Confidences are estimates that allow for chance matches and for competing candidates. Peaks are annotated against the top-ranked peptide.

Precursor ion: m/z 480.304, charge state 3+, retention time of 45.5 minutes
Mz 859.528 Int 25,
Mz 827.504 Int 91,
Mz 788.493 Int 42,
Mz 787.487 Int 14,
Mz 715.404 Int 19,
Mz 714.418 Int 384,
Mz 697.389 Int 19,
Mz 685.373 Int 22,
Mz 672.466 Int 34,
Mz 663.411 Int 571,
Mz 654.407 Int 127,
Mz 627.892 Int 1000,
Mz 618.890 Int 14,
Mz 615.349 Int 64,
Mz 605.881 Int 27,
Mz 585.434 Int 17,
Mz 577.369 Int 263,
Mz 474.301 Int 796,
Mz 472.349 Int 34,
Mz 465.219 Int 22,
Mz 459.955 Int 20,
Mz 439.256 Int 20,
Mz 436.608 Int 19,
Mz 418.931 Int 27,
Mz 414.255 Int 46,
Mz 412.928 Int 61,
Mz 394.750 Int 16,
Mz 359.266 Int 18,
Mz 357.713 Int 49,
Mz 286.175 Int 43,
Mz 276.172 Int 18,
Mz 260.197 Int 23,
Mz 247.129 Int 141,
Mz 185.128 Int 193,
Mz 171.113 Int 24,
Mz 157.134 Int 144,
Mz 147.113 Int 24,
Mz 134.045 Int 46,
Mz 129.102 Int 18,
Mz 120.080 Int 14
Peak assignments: y1 +K (147.113), y2 +I (260.197), y3 +V (359.266), y4 +L (472.349), y5 +L (585.434), y6 +S (672.466), y10^2 (577.369), y11^2 +T (627.892), y11^3 (418.931), y12^2 +A (663.411), b2 +LA (185.128), b3 +T (286.175), y1-H2O (129.102), y11-H2O^2 (618.890), y12-H2O^2 (654.407), a2 (157.134), p-H2O^3 (474.301)
Possible peptides:
  LATPRDISLLVIK (confidence 99%)
Modified residues: none; Formula: C66H119N17O18; Intensity explained: 74%; Precursor neutral mass: 1437.890 Da

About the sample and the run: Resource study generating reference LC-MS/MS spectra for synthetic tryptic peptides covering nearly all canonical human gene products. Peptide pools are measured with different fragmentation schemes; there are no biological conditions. Sample details: run type: standard. Dissociation method: HCD. Material: synthetic peptides.